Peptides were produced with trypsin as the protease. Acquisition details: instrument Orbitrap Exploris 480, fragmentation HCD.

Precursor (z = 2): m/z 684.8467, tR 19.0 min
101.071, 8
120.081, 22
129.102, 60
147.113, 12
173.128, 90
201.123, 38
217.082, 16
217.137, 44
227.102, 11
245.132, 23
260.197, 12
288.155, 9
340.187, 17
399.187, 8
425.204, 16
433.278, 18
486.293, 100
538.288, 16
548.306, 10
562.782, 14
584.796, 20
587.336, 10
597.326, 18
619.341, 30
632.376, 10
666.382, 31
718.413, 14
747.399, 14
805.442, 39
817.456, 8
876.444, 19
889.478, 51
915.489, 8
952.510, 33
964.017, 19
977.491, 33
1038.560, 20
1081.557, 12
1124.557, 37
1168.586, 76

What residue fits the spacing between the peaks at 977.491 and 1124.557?
For a gap of 147.066, the match is phenylalanine (F), with residue mass 147.068.

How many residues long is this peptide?
It contains 13 residues.

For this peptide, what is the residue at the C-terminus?
K = lysine.

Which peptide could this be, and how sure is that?
MLFTEDAAGSAKK (0.99)

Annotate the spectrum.
147.113	y1
433.278	y4
632.376	y7
747.399	y8
876.444	y9
977.491	y10
1124.557	y11
562.782	y11++
245.132	b2
129.102	y1-H2O
217.137	a2
120.081	imm. F

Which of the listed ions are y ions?
y1, y4, y7, y8, y9, y10 and y11.

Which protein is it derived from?
Glycoside hydrolase family 2 sugar binding (Amuc_0539, B2UP07), residues 855 to 867.

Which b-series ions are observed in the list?
b2.

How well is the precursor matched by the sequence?
theoretical_mz=684.8450; error=+2.4 ppm.